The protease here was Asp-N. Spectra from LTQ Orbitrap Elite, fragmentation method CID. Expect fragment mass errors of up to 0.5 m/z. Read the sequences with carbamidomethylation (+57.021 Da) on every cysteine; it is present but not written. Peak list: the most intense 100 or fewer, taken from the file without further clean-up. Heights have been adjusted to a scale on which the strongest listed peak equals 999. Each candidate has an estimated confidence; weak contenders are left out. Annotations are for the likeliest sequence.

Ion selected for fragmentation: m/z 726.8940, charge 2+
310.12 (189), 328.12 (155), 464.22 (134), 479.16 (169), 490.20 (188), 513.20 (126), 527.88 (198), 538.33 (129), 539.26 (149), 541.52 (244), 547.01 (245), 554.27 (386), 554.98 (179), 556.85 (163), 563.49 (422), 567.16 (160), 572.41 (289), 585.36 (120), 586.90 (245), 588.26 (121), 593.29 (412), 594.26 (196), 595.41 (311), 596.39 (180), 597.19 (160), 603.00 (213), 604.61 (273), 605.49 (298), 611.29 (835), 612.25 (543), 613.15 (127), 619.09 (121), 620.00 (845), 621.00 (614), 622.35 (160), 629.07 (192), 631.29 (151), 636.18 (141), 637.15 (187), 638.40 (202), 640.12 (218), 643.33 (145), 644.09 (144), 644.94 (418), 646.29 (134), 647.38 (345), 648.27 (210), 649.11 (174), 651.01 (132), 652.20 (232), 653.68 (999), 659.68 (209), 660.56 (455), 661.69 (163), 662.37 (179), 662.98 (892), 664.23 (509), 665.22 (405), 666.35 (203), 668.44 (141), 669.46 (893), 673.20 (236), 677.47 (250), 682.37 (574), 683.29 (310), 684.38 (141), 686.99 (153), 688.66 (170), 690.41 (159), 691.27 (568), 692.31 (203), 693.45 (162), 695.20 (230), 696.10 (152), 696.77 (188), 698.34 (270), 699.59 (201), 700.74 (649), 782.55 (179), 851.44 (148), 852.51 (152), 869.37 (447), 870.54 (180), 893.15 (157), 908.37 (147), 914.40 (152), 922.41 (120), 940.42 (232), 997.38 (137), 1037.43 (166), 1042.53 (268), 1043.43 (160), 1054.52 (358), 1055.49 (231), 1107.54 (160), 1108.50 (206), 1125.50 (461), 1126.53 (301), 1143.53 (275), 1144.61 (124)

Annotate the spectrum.
539.26 (y4) | 695.20 (y5 +R) | 782.55 (y6 +S) | 869.37 (y7 +S) | 940.42 (y8 +A) | 1054.52 (y9 +N) | 527.88 (y9++) | 1125.50 (y10 +A) | 563.49 (y10++) | 620.00 (y11++ +I) | 669.46 (y12++ +V) | 328.12 (b3 +DVI) | 513.20 (b5 +AN) | 914.40 (b9) | 1042.53 (b10 +K) | 1143.53 (b11 +T) | 567.16 (b6-NH3) | 310.12 (y2 or b3-H2O) | 870.54 (y7 13C) | 1043.43 (b10 13C) | 1055.49 (y9 13C) | 1126.53 (y10 13C) | 1144.61 (b11 13C)

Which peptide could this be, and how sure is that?
DVIANASSRKTYK 99%

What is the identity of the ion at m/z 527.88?
You are looking at y9++ at m/z 527.88, which corresponds to the last 9 residues (NASSRKTYK), charge 2+.